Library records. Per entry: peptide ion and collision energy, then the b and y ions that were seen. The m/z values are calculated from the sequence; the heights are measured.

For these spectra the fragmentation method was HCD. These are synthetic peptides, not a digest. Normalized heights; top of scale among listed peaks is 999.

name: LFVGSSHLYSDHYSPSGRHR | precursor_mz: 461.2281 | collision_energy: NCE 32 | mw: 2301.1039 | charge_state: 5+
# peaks
175.119;436 "y1"
237.133;36 "y6(3+)"
261.160;251 "b2"
312.178;75 "y2"
355.196;137 "y6(2+)"
366.185;187 "y9(3+)"
398.712;295 "y7(2+)"
404.527;27 "y10(3+)"
421.232;50 "b8(2+)"
433.538;73 "y11(3+)"
480.244;491 "y8(2+)"
487.892;107 "y12(3+)"
525.587;147 "y13(3+)"
548.773;628 "y9(2+)"
571.273;374 "y14(3+)"
600.284;219 "y15(3+)"
606.287;86 "y10(2+)"
612.332;357 "y5"
629.294;133 "y16(3+)"
648.302;999 "y17(3+)"
649.803;219 "y11(2+)"
681.324;112 "y18(3+)"
709.385;71 "y6"
731.335;575 "y12(2+)"
787.877;430 "y13(2+)"
856.406;51 "y14(2+)"

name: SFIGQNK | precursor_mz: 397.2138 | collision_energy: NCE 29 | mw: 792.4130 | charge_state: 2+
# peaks
147.113;31 "y1"
235.108;353 "b2"
261.156;281 "y2"
280.164;37 "y5(2+)"
348.192;4 "b3"
353.698;6 "y6(2+)"
389.214;41 "y3"
446.236;797 "y4"
559.320;999 "y5"
706.388;40 "y6"

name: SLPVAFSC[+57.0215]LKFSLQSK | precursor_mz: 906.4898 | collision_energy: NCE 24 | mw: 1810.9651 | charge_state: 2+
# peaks
147.113;31 "y1"
201.123;25 "b2"
234.145;36 "y2"
298.176;26 "b3"
362.203;23 "y3"
397.245;32 "b4"
468.282;38 "b5"
475.287;13 "y4"
562.320;31 "y5"
615.350;20 "b6"
672.853;39 "y11(2+)"
708.371;74 "y12(2+)"
709.388;36 "y6"
789.921;14 "b14(2+)"
806.432;999 "y14(2+)"
833.437;28 "b15(2+)"
837.483;33 "y7"
862.974;15 "y15(2+)"
950.567;13 "y8"
1103.592;24 "b10"
1110.598;35 "y9"
1197.630;85 "y10"
1250.660;29 "b11"
1344.698;75 "y11"
1415.735;66 "y12"
1578.835;19 "b14"
1611.856;28 "y14"
1665.867;17 "b15"

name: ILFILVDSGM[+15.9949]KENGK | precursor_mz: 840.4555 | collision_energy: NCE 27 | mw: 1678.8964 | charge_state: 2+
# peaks
147.113;148 "y1"
204.134;136 "y2"
227.175;564 "b2"
318.177;157 "y3"
374.244;999 "b3"
447.220;83 "y4"
487.328;631 "b4"
540.753;39 "y10(2+)"
575.315;65 "y5"
597.295;174 "y11(2+)"
600.412;300 "b5"
653.837;239 "y12(2+)"
699.480;131 "b6"
727.371;793 "y13(2+)"
767.403;47 "b14(2+)"
779.372;132 "y7"
783.913;147 "y14(2+)"
814.507;51 "b7"
866.404;374 "y8"
981.431;747 "y9"
1080.499;776 "y10"
1193.583;692 "y11"
1306.667;225 "y12"
1453.736;147 "y13"

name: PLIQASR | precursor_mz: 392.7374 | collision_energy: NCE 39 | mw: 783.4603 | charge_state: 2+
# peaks
175.119;999 "y1"
211.144;118 "b2"
231.127;38 "y4(2+)"
461.247;51 "y4"
574.331;102 "y5"
687.415;60 "y6"

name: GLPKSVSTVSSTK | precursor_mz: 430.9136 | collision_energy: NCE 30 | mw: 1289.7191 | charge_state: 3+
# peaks
147.113;239 "y1"
171.113;402 "b2"
211.616;27 "y4(2+)"
242.150;17 "b5(2+)"
248.160;194 "y2"
261.150;42 "y5(2+)"
268.166;18 "b3"
335.193;171 "y3"
355.190;15 "y7(2+)"
422.225;999 "y4"
483.293;31 "b5"
512.288;172 "y10(2+)"
521.293;360 "y5"
522.290;70 "b11(2+)"
560.814;409 "y11(2+)"
622.341;219 "y6"
669.393;23 "b7"
709.373;170 "y7"
770.441;42 "b8"
808.441;88 "y8"
895.473;464 "y9"
1023.568;50 "y10"

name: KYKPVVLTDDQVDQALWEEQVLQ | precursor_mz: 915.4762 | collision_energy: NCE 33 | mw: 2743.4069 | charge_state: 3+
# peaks
147.076;999 "y1"
260.160;653 "y2"
292.166;77 "b2"
358.229;8 "b6(2+)"
359.229;31 "y3"
414.771;6 "b7(2+)"
420.261;81 "b3"
487.287;18 "y4"
522.808;9 "b9(2+)"
580.322;15 "b10(2+)"
616.382;46 "b5"
644.351;31 "b11(2+)"
693.885;36 "b12(2+)"
715.450;87 "b6"
751.398;22 "b13(2+)"
815.428;35 "b14(2+)"
828.534;66 "b7"
850.946;137 "b15(2+)"
907.488;219 "b16(2+)"
929.582;13 "b8"
1000.528;86 "b17(2+)"
1044.609;13 "b9"
1065.049;68 "b18(2+)"
1129.571;58 "b19(2+)"
1159.636;26 "b10"
1193.600;58 "b20(2+)"
1243.134;23 "b21(2+)"
1243.632;34 "y10"
1287.694;14 "b11"
1386.763;15 "b12"

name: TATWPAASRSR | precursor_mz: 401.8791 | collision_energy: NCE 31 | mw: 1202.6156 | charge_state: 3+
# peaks
173.092;174 "b2"
175.119;189 "y1"
262.151;49 "y2"
324.183;45 "y6(2+)"
372.709;999 "y7(2+)"
465.749;245 "y8(2+)"
516.273;532 "y9(2+)"
551.791;114 "y10(2+)"
647.358;41 "y6"
744.411;116 "y7"

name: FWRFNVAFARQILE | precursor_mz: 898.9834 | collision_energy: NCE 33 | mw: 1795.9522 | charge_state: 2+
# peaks
148.060;109 "y1"
261.145;257 "y2"
334.155;376 "b2"
461.240;59 "b7(2+)"
490.256;398 "b3"
534.774;109 "b8(2+)"
637.325;65 "b4"
648.343;832 "b10(2+)"
654.359;57 "y11(2+)"
658.388;154 "y5"
712.373;321 "b11(2+)"
729.425;207 "y6"
732.410;245 "y12(2+)"
751.367;147 "b5"
768.915;492 "b12(2+)"
825.449;999 "y13(2+)"
825.457;999 "b13(2+)"
850.436;230 "b6"
876.494;329 "y7"
921.473;415 "b7"
947.531;611 "y8"
1046.599;252 "y9"
1068.541;290 "b8"
1139.578;278 "b9"
1160.642;406 "y10"
1307.711;719 "y11"

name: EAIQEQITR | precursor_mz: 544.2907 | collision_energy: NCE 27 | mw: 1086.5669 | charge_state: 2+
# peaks
175.119;83 "y1"
201.087;298 "b2"
276.167;250 "y2"
314.171;68 "b3"
387.709;153 "y6(2+)"
389.251;194 "y3"
442.230;28 "b4"
444.251;248 "y7(2+)"
479.769;16 "y8(2+)"
517.309;337 "y4"
571.272;19 "b5"
646.352;800 "y5"
699.331;16 "b6"
774.410;999 "y6"
812.415;10 "b7"
887.495;245 "y7"
958.532;27 "y8"

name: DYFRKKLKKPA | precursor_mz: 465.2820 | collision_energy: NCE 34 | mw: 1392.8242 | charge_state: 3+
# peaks
187.108;999 "y2"
278.694;47 "y5(2+)"
279.098;76 "b2"
315.203;151 "y3"
342.742;92 "y6(2+)"
406.789;17 "y7(2+)"
419.732;217 "b6(2+)"
443.298;84 "y4"
476.274;97 "b7(2+)"
484.840;53 "y8(2+)"
540.322;170 "b8(2+)"
556.382;117 "y5"
558.374;541 "y9(2+)"
582.267;46 "b4"
604.369;394 "b9(2+)"
639.906;63 "y10(2+)"
684.477;28 "y6"
710.362;139 "b5"
838.457;75 "b6"
951.541;55 "b7"
1079.636;59 "b8"